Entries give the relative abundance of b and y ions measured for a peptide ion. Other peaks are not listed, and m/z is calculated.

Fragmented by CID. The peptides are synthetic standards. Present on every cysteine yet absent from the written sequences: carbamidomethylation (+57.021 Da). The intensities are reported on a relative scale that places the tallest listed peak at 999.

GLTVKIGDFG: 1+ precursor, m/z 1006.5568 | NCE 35
338.135/5 [y3]
371.229/122 [b4]
395.156/6 [y4]
499.324/88 [b5]
508.240/24 [y5]
612.408/857 [b6]
636.335/471 [y6]
669.429/197 [b7]
735.404/121 [y7]
784.456/999 [b8]
836.451/96 [y8]
931.525/875 [b9]
949.535/5 [y9]

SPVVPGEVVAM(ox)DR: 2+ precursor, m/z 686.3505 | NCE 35
284.160/118 [b3]
290.146/3 [y2]
383.229/243 [b4]
437.181/14 [y3]
480.282/8 [b5]
495.240/98 [y9++]
508.218/19 [y4]
537.303/3 [b6]
544.774/52 [y10++]
594.308/4 [y11++]
607.287/20 [y5]
642.834/8 [y12++]
666.346/11 [b7]
706.355/21 [y6]
765.414/14 [b8]
835.398/8 [y7]
864.483/15 [b9]
892.419/23 [y8]
935.520/9 [b10]
989.472/999 [y9]
1082.555/4 [b11]
1088.541/52 [y10]
1187.609/11 [y11]
1197.582/3 [b12]

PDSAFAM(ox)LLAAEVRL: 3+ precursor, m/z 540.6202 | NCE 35
194.139/1 [y3++]
213.087/18 [b2]
288.203/94 [y2]
294.179/61 [y5++]
300.119/15 [b3]
329.698/91 [y6++]
371.156/27 [b4]
386.240/62 [y7++]
387.271/247 [y3]
442.782/47 [y8++]
516.299/410 [y9++]
516.314/410 [y4]
518.225/343 [b5]
551.818/2 [y10++]
587.351/498 [y5]
589.262/76 [b6]
625.352/11 [y11++]
658.388/668 [y6]
660.871/12 [y12++]
736.297/129 [b7]
744.879/999 [b14++]
771.472/92 [y7]
849.381/305 [b8]
884.556/26 [y8]
962.465/104 [b9]
1033.502/47 [b10]
1104.539/4 [b11]
1233.582/10 [b12]

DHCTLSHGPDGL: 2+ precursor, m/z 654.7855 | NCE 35
189.123/6 [y2]
253.093/457 [b2]
298.145/51 [y6++]
304.150/54 [y3]
398.203/35 [y8++]
401.203/117 [y4]
413.124/236 [b3]
426.177/235 [b7++]
448.727/46 [y9++]
454.688/115 [b8++]
458.225/390 [y5]
503.214/119 [b9++]
514.171/132 [b4]
528.743/78 [y10++]
560.727/999 [b10++]
589.238/910 [b11++]
595.283/214 [y6]
597.272/436 [y11++]
627.255/413 [b5]
682.315/271 [y7]
714.288/73 [b6]
795.400/177 [y8]
851.346/207 [b7]
896.447/275 [y9]
908.368/141 [b8]
1005.421/4 [b9]
1056.478/440 [y10]
1120.448/11 [b10]
1177.469/7 [b11]

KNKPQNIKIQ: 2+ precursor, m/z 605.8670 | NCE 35
243.145/58 [b2]
260.160/62 [y2]
308.195/8 [y5++]
371.240/34 [b3]
372.224/35 [y6++]
388.255/26 [y3]
412.243/42 [b7++]
468.293/68 [b4]
476.290/92 [b8++]
501.340/61 [y4]
532.832/248 [b9++]
541.819/222 [y9++]
596.352/999 [b5]
615.382/12 [y5]
710.394/51 [b6]
743.441/40 [y6]
823.478/40 [b7]
840.494/14 [y7]
951.573/197 [b8]
968.589/62 [y8]
1064.657/266 [b9]
1082.632/43 [y9]

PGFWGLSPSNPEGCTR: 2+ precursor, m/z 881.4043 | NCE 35
276.167/7 [y2]
302.150/42 [b3]
436.197/10 [y3]
488.229/64 [b4]
493.219/79 [y4]
509.225/5 [y9++]
545.251/67 [b5]
552.741/6 [y10++]
609.283/2 [y11++]
622.261/14 [y5]
637.793/7 [y12++]
658.335/210 [b6]
719.314/362 [y6]
730.833/102 [y13++]
745.367/233 [b7]
804.367/32 [y14++]
832.878/5 [y15++]
833.357/79 [y7]
842.420/18 [b8]
920.389/40 [y8]
929.452/30 [b9]
1017.442/999 [y9]
1043.495/122 [b10]
1104.474/623 [y10]
1140.547/4 [b11]
1217.558/109 [y11]
1269.590/47 [b12]
1274.579/240 [y12]
1326.611/7 [b13]
1460.659/40 [y13]
1486.642/9 [b14]
1587.690/8 [b15]
1607.727/2 [y14]
1664.749/2 [y15]

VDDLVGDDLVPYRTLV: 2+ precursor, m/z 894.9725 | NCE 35
330.130/6 [b3]
332.218/2 [y3]
443.214/18 [b4]
480.797/1 [y8++]
488.319/18 [y4]
538.311/1 [y9++]
542.282/20 [b5]
599.304/10 [b6]
624.335/1 [y11++]
651.382/9 [y5]
673.869/1 [y12++]
714.330/17 [b7]
729.367/9 [b13++]
730.411/39 [y13++]
748.435/999 [y6]
779.891/14 [b14++]
787.925/5 [y14++]
829.357/19 [b8]
836.433/146 [b15++]
845.438/12 [y15++]
847.504/59 [y7]
942.441/91 [b9]
960.588/21 [y8]
1041.510/401 [b10]
1075.615/19 [y9]
1138.563/4 [b11]
1190.642/11 [y10]
1247.663/92 [y11]
1301.626/9 [b12]
1346.731/16 [y12]
1457.727/12 [b13]
1459.816/2 [y13]
1558.775/6 [b14]
1574.842/1 [y14]
1671.859/1 [b15]
1689.869/1 [y15]

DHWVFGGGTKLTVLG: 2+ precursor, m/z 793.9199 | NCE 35
253.093/40 [b2]
288.192/22 [y3]
366.237/2 [y7++]
389.239/9 [y4]
394.747/5 [y8++]
400.180/7 [b7++]
423.258/3 [y9++]
428.690/3 [b8++]
439.172/129 [b3]
479.214/2 [b9++]
502.324/10 [y5]
525.303/5 [y11++]
538.241/180 [b4]
543.262/21 [b10++]
630.419/37 [y6]
650.328/175 [b12++]
667.877/21 [y13++]
685.309/141 [b5]
699.862/597 [b13++]
731.466/21 [y7]
736.406/108 [y14++]
742.331/169 [b6]
756.404/999 [b14++]
788.488/1 [y8]
799.352/17 [b7]
845.509/36 [y9]
856.374/35 [b8]
902.531/72 [y10]
957.421/61 [b9]
1049.599/173 [y11]
1085.516/28 [b10]
1148.667/71 [y12]
1198.600/30 [b11]
1299.648/44 [b12]
1334.747/51 [y13]
1398.716/34 [b13]

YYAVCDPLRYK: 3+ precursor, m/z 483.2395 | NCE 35
147.113/1 [y1]
290.184/1 [y4++]
310.176/3 [y2]
327.134/90 [b2]
338.711/75 [y5++]
396.224/3 [y6++]
398.171/19 [b3]
466.277/2 [y3]
476.239/18 [y7++]
497.239/4 [b4]
525.774/46 [y8++]
561.292/999 [y9++]
569.771/2 [b9++]
579.361/2 [y4]
642.824/75 [y10++]
651.303/1 [b10++]
657.270/1 [b5]
676.414/18 [y5]
772.297/15 [b6]
791.441/3 [y6]
951.472/1 [y7]
1138.535/1 [b9]

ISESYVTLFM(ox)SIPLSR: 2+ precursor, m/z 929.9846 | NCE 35
262.151/4 [y2]
330.166/3 [b3]
375.235/9 [y3]
417.198/5 [b4]
472.288/999 [y4]
540.299/4 [y9++]
580.261/15 [b5]
585.372/83 [y5]
672.404/152 [y6]
679.330/33 [b6]
721.889/4 [y12++]
780.377/27 [b7]
819.439/134 [y7]
873.443/4 [y15++]
893.461/74 [b8]
966.508/291 [y8]
1040.530/54 [b9]
1079.592/83 [y9]
1180.639/215 [y10]
1187.565/73 [b10]
1274.597/46 [b11]
1279.708/81 [y11]
1387.681/261 [b12]
1442.771/11 [y12]
1484.734/6 [b13]
1529.803/8 [y13]
1597.818/19 [b14]
1658.846/1 [y14]
1684.850/11 [b15]
1745.878/1 [y15]

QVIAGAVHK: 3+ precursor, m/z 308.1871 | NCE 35
142.589/6 [y2++]
147.113/52 [y1]
192.124/55 [y3++]
227.642/107 [y4++]
228.134/107 [b2]
256.153/366 [y5++]
284.172/54 [y2]
291.672/897 [y6++]
341.218/10 [b3]
348.214/999 [y7++]
383.240/113 [y3]
388.724/114 [b8++]
397.748/76 [y8++]
412.255/18 [b4]
469.277/27 [b5]
511.299/77 [y5]
540.314/10 [b6]
582.336/21 [y6]